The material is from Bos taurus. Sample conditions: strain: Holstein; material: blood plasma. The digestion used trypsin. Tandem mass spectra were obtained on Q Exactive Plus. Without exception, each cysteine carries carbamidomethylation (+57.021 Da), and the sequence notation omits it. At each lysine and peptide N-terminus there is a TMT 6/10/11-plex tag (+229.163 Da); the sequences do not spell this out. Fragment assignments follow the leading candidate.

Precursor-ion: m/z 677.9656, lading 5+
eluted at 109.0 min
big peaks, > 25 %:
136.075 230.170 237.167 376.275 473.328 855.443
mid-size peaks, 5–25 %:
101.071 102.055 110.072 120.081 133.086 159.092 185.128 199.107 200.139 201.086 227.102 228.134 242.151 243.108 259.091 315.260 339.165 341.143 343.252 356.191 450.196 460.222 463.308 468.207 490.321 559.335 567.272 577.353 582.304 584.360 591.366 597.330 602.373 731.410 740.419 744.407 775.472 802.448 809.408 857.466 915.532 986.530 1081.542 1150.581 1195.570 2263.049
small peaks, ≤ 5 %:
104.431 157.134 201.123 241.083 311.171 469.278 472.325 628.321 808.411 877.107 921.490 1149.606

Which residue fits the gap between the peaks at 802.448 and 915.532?
Gap of 113.084 observed, consistent with residue mass 113.084 for leucine or isoleucine (L/I).

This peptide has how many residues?
26 amino acid residues.

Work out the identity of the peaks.
imm Q 101.071, imm E 102.055, imm F 120.081, imm Y 136.075, internal LA-CO 157.134, internal LA 185.128, internal PE-CO 199.107, internal NI-CO 200.139, internal AE 201.086, internal PE 227.102, internal NI 228.134, cleaved tag 230.170, y(2)^2 237.167, internal EE-H2O 241.083, internal LQ 242.151, internal QN 243.108, internal EE 259.091, a(1) 315.260, internal PPGS 339.165, internal PEN 341.143, b(1) 343.252, internal IQN 356.191, y(1) 376.275, internal PPGSE 468.207, internal IQNI 469.278, y(2) 473.328, b(2) 490.321, internal PPGSEV 567.272, b(3) 577.353, y(3)-H2O 584.360, y(3) 602.373, y(4) 731.410, b(4) 740.419, y(5) 802.448, b(5) 855.443, y(6) 915.532, b(7) 1081.542, b(8) 1195.570

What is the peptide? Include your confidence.
#1 IFSYDPENPPGSEVLQIQNILAEEPK [firm, 99%]

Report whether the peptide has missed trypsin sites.
No.

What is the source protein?
Paraoxonase (PON1, Q2KIW1), residues 291 to 316.